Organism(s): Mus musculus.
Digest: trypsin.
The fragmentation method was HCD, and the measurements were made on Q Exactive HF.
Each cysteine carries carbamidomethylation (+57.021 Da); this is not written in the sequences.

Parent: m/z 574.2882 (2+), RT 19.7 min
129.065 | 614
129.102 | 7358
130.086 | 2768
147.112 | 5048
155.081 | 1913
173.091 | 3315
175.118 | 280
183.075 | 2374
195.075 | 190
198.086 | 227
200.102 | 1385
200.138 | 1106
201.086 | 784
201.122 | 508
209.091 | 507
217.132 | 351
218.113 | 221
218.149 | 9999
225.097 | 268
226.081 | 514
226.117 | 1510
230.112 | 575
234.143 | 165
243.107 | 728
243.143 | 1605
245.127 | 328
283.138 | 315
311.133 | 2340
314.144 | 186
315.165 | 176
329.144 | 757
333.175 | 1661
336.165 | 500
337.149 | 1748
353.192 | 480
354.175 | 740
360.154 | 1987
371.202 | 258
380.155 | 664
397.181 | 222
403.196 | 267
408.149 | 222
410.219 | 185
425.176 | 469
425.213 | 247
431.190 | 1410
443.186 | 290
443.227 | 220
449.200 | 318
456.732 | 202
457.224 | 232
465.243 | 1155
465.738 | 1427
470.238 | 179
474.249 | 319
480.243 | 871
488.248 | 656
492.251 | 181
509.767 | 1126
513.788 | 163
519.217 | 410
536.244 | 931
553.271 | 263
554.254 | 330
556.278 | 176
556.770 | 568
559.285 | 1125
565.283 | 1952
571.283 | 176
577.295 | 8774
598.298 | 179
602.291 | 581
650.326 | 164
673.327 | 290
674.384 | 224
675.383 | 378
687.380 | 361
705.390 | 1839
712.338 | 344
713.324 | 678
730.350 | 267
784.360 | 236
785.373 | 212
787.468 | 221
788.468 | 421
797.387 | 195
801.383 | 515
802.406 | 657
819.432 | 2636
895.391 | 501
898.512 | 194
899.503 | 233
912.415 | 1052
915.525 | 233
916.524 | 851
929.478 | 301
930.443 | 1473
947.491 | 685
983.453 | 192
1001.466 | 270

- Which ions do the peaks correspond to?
  * 147.112 = y1+
* 218.149 = y2+
* 333.175 = y3+
* 480.243 = y4+
* 577.295 = y5+
* 705.390 = y6+
* 819.432 = y7+
* 410.219 = y7++
* 947.491 = y8+
* 474.249 = y8++
* 509.767 = y9++
* 201.086 = b2+
* 329.144 = b3+
* 443.186 = b4+
* 571.283 = b5+
* 1001.466 = b9+
* 129.102 = y1-H2O+
* 130.086 = y1-NH3+
* 200.138 = y2-H2O+
* 201.122 = y2-NH3+
* 315.165 = y3-H2O+
* 559.285 = y5-H2O+
* 687.380 = y6-H2O+
* 802.406 = y7-NH3+
* 929.478 = y8-H2O+
* 465.243 = y8-H2O++
* 465.738 = y8-NH3++
* 183.075 = b2-H2O+
* 311.133 = b3-H2O+
* 425.176 = b4-H2O+
* 553.271 = b5-H2O+
* 554.254 = b5-NH3+
* 650.326 = b6-H2O+
* 797.387 = b7-H2O+
* 912.415 = b8-H2O+
* 983.453 = b9-H2O+
* 173.091 = a2+
* 565.283 = p-H2O++
* 200.102 = internal AQ
* 217.132 = internal PF-CO
* 243.107 = internal QN
* 243.143 = internal NK
* 245.127 = internal PF
* 314.144 = internal AQN
* 360.154 = internal PFD
* 371.202 = internal QNK
* 431.190 = internal PFDA
* 488.248 = internal KPFD

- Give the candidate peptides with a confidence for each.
  EAQNKPFDAK (confidence 0.99)